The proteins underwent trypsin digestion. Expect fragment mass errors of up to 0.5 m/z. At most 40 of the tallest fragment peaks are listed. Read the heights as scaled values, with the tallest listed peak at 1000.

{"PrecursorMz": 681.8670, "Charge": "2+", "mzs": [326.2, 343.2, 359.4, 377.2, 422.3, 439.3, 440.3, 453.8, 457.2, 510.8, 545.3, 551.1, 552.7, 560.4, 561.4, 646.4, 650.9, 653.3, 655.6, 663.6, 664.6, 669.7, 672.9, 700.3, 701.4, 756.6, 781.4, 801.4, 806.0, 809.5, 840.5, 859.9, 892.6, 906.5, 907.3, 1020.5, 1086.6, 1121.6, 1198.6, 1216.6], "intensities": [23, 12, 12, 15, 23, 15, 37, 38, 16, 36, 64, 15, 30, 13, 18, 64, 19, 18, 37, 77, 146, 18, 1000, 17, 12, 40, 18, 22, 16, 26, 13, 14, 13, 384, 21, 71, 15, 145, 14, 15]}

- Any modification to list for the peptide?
  Modifications to report: none.

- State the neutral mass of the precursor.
  Multiplying (m/z − 1.00728) by 2 gives a neutral mass of 1361.719 Da.

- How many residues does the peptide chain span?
  Length: 12 residues.

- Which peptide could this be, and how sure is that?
  QITNPYTGEVIK (99%)

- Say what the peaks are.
  m/z 545.3: y5
m/z 646.4: y6
m/z 809.5: y7
m/z 906.5: y8
m/z 453.8: y8++
m/z 1020.5: y9
m/z 510.8: y9++
m/z 1121.6: y10
m/z 326.2: b3-NH3
m/z 440.3: b4-NH3
m/z 801.4: b7-NH3
m/z 672.9: prec-H2O++